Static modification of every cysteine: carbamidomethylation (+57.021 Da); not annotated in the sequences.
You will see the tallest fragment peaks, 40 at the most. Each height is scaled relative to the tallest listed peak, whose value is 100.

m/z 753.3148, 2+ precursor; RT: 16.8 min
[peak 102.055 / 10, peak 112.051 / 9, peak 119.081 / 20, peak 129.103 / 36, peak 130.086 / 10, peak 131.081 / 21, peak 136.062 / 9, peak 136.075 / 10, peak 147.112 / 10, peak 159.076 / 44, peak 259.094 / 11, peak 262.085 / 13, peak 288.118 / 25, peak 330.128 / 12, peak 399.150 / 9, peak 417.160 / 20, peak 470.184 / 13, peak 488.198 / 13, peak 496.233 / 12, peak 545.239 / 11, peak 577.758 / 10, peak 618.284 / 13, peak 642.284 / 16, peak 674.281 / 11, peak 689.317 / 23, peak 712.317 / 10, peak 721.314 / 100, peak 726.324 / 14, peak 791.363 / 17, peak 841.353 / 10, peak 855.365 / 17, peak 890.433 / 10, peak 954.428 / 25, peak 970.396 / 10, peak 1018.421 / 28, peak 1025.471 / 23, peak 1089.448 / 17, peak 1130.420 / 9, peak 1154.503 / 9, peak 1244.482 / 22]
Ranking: {"SAEEAYEEM[Oxidation]M[Oxidation]RK": "very high"}
Elemental formula: C60H96N16O25S2
Calculated monoisotopic mass: 1504.6174 Da
Organism: Homo sapiens
Neutral mass: 1504.615 Da
Residues whose order the peaks leave open: S1-A2, E8-R11
Fragment annotation: 721.314: prec-CH4SO(2+), 159.076: b2, 129.103: y1-H2O, 1018.421: y7, 288.118: b3, 954.428: y7-CH4SO, 1025.471: y8-CH4SO, 131.081: a2, 417.160: b4, 855.365: y6, 642.284: y10-CH4SO(2+), 726.324: y5, 488.198: b5, 470.184: b5-H2O, 330.128: int(AEE), 674.281: y10(2+), 545.239: y8(2+), 102.055: immonium E, 147.112: y1, 130.086: y1-NH3, 136.075: immonium Y, 399.150: b4-H2O

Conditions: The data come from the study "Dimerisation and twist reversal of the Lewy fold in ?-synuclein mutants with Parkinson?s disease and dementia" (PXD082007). The specimen is from Homo sapiens. Experimental condition: material: brain; extract: sarkosyl-insoluble fraction; clinical group: Parkinson's disease; method: label-free LC-MS/MS, Q Exactive Plus. Proteolysis was carried out with trypsin. MS2 fragmentation method: HCD.